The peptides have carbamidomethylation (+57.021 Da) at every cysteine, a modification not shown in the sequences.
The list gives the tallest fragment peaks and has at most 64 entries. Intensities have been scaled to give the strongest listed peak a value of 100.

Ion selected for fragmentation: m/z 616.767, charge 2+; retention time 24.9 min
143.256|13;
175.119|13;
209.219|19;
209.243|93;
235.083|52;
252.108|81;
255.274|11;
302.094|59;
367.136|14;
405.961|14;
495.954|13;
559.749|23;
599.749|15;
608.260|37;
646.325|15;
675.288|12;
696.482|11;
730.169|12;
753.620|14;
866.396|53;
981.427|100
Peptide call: NHDGYAVEGDR 99%
Mods: none | Calculated monoisotopic mass: 1231.5218 Da | Intensity explained: 58% | Backbone bonds with an ion: 5 of 10 | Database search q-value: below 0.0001 | Order not shown by the fragments: G4-Y5, A6-D10
Ion assignments: y1 175.119, b2-17 235.083, b2 252.108, b3 367.136, y10^2+ 559.749, precursor-17^2+ 608.260, y6 646.325, y8 866.396, y9 981.427

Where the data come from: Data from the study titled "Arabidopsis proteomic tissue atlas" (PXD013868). Species sampled: Arabidopsis thaliana. Sample details: strain: Columbia-0; genotype: wild type. Protein cleavage by trypsin. Instrument and fragmentation method: Q Exactive HF, HCD.